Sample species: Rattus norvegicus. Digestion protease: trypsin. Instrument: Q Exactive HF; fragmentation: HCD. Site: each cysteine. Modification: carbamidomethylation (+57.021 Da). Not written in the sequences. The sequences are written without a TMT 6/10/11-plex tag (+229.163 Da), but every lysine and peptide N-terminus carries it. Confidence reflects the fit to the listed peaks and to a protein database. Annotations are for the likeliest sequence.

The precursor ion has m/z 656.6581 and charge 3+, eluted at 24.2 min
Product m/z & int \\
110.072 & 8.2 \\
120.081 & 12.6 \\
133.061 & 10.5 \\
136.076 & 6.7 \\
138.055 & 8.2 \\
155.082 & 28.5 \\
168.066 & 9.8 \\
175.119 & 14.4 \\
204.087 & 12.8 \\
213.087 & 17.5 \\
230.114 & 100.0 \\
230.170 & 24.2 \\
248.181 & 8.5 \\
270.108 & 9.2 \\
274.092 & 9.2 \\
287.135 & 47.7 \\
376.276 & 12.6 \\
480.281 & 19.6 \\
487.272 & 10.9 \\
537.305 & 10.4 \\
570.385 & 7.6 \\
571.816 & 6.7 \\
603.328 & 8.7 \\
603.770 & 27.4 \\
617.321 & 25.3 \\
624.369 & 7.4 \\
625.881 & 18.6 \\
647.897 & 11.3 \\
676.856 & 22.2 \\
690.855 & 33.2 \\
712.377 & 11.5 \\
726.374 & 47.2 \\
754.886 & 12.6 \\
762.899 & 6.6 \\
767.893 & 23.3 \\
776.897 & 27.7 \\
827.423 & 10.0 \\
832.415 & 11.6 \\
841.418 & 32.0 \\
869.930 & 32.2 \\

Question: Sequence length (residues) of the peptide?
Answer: 14 residues long.

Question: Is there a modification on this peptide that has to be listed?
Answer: No modification to report.

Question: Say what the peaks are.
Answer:
m/z 120.081: imm(F)
m/z 133.061: y1
m/z 155.082: internal GP
m/z 213.087: y2-17
m/z 230.114: y2
m/z 230.170: tag ion
m/z 270.108: y3-17
m/z 287.135: y3
m/z 480.281: b5^2
m/z 487.272: b3
m/z 537.305: b6^2
m/z 617.321: b7^2
m/z 690.855: b8^2
m/z 726.374: b9^2
m/z 767.893: b10-18^2
m/z 776.897: b10^2
m/z 832.415: b11-18^2
m/z 841.418: b11^2
m/z 869.930: b12^2

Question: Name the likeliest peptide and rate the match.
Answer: AADKDNCFATEGPN
Reliability: confident

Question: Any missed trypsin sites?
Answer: 1 found, after K4.

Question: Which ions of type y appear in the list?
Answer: y1, y2 and y3.

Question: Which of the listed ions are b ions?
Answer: b3, b5, b6, b7, b8, b9, b10, b11 and b12.

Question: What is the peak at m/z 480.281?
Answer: Identity of m/z 480.281: b5^2 - the first 5 residues (AADKD), charge 2+.